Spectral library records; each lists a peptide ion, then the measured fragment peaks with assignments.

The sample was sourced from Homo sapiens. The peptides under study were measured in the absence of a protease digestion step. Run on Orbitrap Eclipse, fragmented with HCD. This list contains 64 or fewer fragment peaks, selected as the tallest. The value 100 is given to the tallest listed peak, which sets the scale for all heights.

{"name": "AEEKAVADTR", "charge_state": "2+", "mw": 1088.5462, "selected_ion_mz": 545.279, "msms": [[129.101,28.1],[155.080,4.0],[173.091,14.2,"a_2"],[175.118,7.2,"y_1"],[201.086,17.4,"b_2"],[225.097,7.9],[226.117,8.1],[227.107,3.9],[235.118,4.0],[240.134,18.3,"int. EK-H2O"],[255.108,13.0],[258.146,4.2,"int. EK"],[259.139,5.1,"y_2-NH3"],[272.135,5.6],[273.134,4.1],[276.166,100.0,"y_2"],[301.123,4.8],[329.182,3.1,"int. EKA"],[330.128,5.0,"b_3"],[338.178,4.0],[355.160,5.2],[372.199,3.2,"y_7-NH3²⁺"],[380.718,6.8,"y_7²⁺"],[391.193,3.4,"y_3"],[407.219,3.3],[416.227,3.2],[436.237,8.0,"y_8-H2O²⁺"],[436.732,3.1,"y_8-NH3²⁺"],[440.219,4.0,"b_4-H2O"],[445.234,10.5,"y_8²⁺"],[458.225,6.0,"b_4"],[462.231,14.0,"y_4"],[466.256,3.3],[471.240,3.7],[471.740,4.6],[472.764,8.2],[479.745,4.6],[480.250,6.8],[485.267,3.0],[486.758,6.0],[487.259,10.3],[500.759,3.4,"y_9-H2O²⁺"],[511.251,4.8,"b_5-H2O"],[522.262,3.3],[526.275,3.4],[527.257,5.5],[529.259,12.2,"b_5"],[530.273,18.4],[530.776,29.3],[535.764,4.6],[536.269,8.2,"precursor-H2O²⁺"],[561.298,22.6,"y_5"],[579.293,3.5],[628.330,6.5,"b_6"],[632.333,48.2,"y_6"],[688.361,5.1],[699.341,3.0],[716.356,8.6],[717.348,6.4],[760.425,14.9,"y_7"],[788.415,5.6],[814.390,21.9,"b_8"],[816.405,6.2],[889.465,15.1,"y_8"]]}
Est. probability: 99%

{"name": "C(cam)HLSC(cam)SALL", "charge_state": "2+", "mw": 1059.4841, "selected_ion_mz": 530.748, "msms": [[120.079,5.4],[129.101,12.2],[131.067,3.6],[132.100,28.1,"y_1"],[133.041,5.6,"a_1"],[136.074,21.3],[139.050,2.6],[147.100,20.3],[149.079,3.8],[159.090,9.5],[175.117,14.2],[181.549,9.7],[187.660,3.0],[216.097,4.8],[227.103,5.6],[245.185,35.1,"y_2"],[246.411,3.4],[281.070,4.5],[298.096,28.0,"b_2"],[309.628,4.1],[318.631,10.9],[319.126,5.9],[327.637,5.3],[344.171,14.7],[354.153,3.5],[354.652,4.3],[361.196,3.7],[364.132,4.3,"b_6-H2O²⁺"],[385.662,4.7],[399.657,16.3,"b_7-H2O²⁺"],[408.659,12.6,"b_7²⁺"],[411.182,24.9,"b_3"],[412.197,4.6],[445.518,4.1],[480.205,5.9,"b_4-H2O"],[487.012,5.3],[491.264,4.9],[498.215,13.3,"b_4"],[514.283,5.9],[578.317,10.1],[591.651,5.3],[631.340,5.0],[636.244,5.6],[637.285,5.1],[658.254,6.4,"b_5"],[668.596,5.2],[685.855,6.6],[727.272,20.3,"b_6-H2O"],[745.283,19.0,"b_6"],[746.270,7.0],[770.339,5.6],[788.327,12.1],[798.307,50.1,"b_7-H2O"],[816.317,100.0,"b_7"],[901.388,7.8],[929.403,33.5,"b_8"]]}
Est. probability: 99%